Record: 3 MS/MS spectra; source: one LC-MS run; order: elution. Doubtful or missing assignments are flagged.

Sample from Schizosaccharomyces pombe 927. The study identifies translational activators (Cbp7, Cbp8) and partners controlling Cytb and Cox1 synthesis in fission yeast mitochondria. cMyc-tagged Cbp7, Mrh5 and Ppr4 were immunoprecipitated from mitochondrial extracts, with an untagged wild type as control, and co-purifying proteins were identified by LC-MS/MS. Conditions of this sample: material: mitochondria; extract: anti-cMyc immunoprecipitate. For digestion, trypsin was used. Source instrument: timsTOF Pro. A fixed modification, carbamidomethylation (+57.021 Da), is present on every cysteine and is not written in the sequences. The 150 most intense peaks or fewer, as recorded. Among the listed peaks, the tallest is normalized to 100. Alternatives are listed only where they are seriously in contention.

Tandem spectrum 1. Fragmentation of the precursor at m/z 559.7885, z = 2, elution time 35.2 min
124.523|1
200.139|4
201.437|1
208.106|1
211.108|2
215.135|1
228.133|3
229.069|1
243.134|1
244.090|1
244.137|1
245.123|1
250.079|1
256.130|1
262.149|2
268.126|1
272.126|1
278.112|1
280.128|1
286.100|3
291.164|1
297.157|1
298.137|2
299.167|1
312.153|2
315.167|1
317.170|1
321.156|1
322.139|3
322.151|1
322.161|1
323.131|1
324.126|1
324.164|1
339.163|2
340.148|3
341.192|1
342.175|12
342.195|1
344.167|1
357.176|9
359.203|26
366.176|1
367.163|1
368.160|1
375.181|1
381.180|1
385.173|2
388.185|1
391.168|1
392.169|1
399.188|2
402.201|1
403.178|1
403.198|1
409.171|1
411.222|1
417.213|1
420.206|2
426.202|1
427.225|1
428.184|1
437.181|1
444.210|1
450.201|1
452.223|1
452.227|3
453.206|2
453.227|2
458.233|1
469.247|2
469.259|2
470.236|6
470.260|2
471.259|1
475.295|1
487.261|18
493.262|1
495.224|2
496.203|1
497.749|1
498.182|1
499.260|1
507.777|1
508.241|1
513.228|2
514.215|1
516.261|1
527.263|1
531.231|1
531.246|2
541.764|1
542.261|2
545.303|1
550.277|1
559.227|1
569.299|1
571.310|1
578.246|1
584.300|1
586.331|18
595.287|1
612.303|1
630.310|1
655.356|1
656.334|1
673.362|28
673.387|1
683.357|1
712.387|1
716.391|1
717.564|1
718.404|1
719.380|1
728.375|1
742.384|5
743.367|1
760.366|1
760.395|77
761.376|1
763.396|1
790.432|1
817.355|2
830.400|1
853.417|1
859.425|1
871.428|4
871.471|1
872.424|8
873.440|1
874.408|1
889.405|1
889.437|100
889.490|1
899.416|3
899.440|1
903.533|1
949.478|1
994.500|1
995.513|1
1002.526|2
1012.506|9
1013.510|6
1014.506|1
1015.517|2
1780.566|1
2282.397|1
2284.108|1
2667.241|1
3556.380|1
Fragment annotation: nothing assigned
Putative peptide: no reliable match

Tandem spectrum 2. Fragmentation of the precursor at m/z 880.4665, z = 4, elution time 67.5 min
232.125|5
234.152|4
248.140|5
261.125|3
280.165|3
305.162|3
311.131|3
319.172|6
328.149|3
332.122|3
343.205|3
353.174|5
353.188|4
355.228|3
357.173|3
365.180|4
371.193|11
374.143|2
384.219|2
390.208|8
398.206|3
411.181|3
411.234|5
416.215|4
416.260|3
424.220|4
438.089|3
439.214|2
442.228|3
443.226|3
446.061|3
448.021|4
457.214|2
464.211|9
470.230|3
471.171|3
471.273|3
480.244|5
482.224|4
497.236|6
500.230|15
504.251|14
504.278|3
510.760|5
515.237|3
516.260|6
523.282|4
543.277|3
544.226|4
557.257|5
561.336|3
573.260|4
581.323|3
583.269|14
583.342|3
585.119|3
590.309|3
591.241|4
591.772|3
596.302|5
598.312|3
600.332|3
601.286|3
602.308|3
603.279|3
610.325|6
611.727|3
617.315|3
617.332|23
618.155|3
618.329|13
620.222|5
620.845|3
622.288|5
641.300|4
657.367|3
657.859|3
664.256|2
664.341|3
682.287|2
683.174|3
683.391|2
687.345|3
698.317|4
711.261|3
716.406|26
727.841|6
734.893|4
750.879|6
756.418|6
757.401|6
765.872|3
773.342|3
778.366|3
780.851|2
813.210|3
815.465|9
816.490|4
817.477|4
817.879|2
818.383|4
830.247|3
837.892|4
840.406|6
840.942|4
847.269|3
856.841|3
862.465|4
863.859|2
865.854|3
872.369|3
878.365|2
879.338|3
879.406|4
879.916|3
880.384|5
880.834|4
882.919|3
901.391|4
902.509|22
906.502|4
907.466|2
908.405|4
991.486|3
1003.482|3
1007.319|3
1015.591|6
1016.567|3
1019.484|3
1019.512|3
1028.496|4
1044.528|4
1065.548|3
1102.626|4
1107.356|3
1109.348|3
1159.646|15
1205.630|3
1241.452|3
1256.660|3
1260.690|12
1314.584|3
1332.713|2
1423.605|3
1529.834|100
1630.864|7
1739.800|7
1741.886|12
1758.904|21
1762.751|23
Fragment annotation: nothing assigned
Putative peptide: unknown
A peptide near this m/z would explain some peaks: ETPTATGSLSVVINAGSR (2+), giving y3 319.17, b3 328.15, y4 390.21, y5 504.25, b6 601.29, y7 716.41, y9 902.51, y10 1015.59, b11 1044.53, y11 1102.63, y12 1159.65, y13 1260.69, y16 1529.83

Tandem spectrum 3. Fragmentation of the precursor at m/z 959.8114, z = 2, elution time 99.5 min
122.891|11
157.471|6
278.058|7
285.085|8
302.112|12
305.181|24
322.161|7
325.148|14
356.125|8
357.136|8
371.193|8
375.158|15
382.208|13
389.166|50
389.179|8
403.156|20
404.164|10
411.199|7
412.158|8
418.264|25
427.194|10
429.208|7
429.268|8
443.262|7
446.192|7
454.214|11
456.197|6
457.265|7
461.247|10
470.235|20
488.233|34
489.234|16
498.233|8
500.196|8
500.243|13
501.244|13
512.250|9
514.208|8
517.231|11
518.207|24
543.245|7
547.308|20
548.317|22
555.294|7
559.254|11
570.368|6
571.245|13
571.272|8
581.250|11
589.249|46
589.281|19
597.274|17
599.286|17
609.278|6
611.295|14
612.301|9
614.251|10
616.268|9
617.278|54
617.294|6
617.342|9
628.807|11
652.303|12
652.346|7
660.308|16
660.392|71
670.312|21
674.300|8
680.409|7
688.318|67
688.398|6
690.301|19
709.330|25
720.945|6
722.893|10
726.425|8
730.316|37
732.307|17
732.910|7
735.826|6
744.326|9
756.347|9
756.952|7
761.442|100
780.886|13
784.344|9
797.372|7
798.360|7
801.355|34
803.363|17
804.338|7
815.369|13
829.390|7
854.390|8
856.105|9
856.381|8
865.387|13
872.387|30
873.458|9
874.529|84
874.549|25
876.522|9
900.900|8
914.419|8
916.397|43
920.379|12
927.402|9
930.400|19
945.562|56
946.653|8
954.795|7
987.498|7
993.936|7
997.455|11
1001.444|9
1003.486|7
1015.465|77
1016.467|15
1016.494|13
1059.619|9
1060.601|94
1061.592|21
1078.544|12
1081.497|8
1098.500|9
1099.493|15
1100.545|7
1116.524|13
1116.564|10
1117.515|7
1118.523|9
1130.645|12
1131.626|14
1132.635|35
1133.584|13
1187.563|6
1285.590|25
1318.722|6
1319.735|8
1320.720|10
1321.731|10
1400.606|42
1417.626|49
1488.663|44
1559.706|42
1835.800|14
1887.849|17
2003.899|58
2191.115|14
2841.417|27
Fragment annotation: nothing assigned
Putative peptide: no reliable match